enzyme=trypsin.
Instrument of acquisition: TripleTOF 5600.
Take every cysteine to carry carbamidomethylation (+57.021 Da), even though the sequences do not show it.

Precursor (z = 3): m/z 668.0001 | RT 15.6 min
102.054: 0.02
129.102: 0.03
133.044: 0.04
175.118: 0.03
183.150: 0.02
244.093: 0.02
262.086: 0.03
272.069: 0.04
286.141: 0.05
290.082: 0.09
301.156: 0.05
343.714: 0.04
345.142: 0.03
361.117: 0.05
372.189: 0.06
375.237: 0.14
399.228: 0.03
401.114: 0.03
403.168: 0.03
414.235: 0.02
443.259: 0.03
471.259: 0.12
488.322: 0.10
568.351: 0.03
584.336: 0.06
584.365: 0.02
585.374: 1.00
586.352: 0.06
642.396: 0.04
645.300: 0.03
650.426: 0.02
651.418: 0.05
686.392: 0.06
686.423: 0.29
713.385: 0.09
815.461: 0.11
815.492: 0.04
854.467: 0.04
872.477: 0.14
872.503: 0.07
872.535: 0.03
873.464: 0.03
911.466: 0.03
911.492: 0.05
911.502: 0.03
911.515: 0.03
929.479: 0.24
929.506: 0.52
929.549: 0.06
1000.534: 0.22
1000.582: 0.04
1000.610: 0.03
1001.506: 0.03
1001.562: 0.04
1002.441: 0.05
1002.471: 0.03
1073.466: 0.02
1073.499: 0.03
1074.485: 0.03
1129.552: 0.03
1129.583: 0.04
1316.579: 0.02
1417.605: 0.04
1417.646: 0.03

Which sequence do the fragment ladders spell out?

Precursor (3+) at m/z 668.0001: neutral mass 2000.978 Da.

y-ion series, C-terminus onward, starting at 19.018 (water plus a proton):
y1 175.118: +156.100 = R
y3 375.237: +200.119 = possibly L/I + S, or T + V (order not shown)
y4 488.322: +113.085 = L/I
y5 585.374: +97.052 = P
y6 686.423: +101.049 = T
y7 815.461: +129.038 = E
y8 872.477: +57.016 = G
y9 929.506: +57.029 = G
y10 1000.534: +71.028 = A
y11 1129.583: +129.049 = E
Gap from the last y ion to MH+: 872.40 = a stretch that the mass alone does not identify

The b ladder begins at 1.007 (a proton) and is read from the N-terminus:
b? 301.156: +300.149 = a stretch that the mass alone does not identify
b? 372.189: +71.033 = A
b? 471.259: +99.070 = V
b? 584.336: +113.077 = L/I
b? 713.385: +129.049 = E
b? 1002.471: +289.086 = possibly C(+57.02) + E (order not shown)
b? 1073.499: +71.028 = A
b? 1316.579: +243.080 = possibly D + Q, or E + N (order not shown)
b? 1417.646: +101.067 = T

Between the cleavages of b 713.385 and y 1129.583, by the precursor mass: 160.03 = C(+57.02)

That gives [300.149]AVLECEAGGETPL[200.119]R; these steps do not settle the rest. Any L could be I.

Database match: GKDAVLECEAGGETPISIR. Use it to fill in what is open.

- GKD: calculated 300.143, observed 300.149
- SI: calculated 200.116, observed 200.119
Whole peptide: calculated 2000.984 Da, measured 2000.978.

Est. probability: 0.99
Peak identities:
- y(5), 585.37
- y(9), 929.51
- y(6), 686.42
- y(10), 1000.53
- y(3), 375.24
- y(8), 872.48
- b(5), 471.26
- y(7), 815.46
- y(4), 488.32
- int. EC, 290.08
- b(7), 713.39
- b(6), 584.34
- b(4), 372.19
- int. DAV, 286.14
- b(3), 301.16
- int. CEA, 361.12
- y(9)-H2O, 911.49
- y(8)-H2O, 854.47
- y(6)++, 343.71
- y(11), 1129.58
- imm(C(cam)), 133.04
- int. EC-H2O, 272.07
- b(9), 1002.47
- int. GGET, 345.14
- y(1), 175.12
- int. EC-CO, 262.09
- y(12)++, 645.30
- int. LEC, 403.17
- b(10), 1073.50
- y(5)-NH3, 568.35
- b(14), 1417.65
- y(7)-H2O++, 399.23
- p++, 1001.51
- int. KDAV, 414.24
- b(13), 1316.58
- imm(E), 102.05
- int. GGE, 244.09